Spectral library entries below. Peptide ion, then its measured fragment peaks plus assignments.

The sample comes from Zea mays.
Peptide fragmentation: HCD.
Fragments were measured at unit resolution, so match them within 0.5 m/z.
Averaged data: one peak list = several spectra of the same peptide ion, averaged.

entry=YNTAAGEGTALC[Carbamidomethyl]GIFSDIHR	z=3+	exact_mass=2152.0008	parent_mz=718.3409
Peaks
136.00,98 [imm(Y)]
216.11,13
219.18,12
233.15,26
261.11,18 [b2-NH3 or b5^2+]
278.18,39 [b2]
304.23,33
312.25,21 [y2]
341.22,13
361.19,28 [b3-H2O]
379.25,13 [b3]
398.25,14
425.34,39 [y3]
432.24,10 [b4-H2O]
445.35,14
469.30,13
582.42,10
623.37,13
627.43,45 [y5]
628.42,12 [y5 iso1]
774.50,100 [y6]
775.48,31 [y6 iso1]
816.84,12 [y15^2+]
817.63,12
847.47,18 [b9-H2O]
853.60,19
887.65,23 [y7]
888.63,16 [y7 iso1]
908.55,10
909.67,12
918.51,17 [b10-H2O]
944.59,90 [y8]
945.61,34 [y8 iso1]
1104.60,96 [y9]
1105.62,41 [y9 iso1]
1217.69,41 [y10]
1218.70,21 [y10 iso1]
1288.74,24 [y11]
1289.73,13 [y11 iso1]
1446.76,12 [y13]
Conf.: 0.99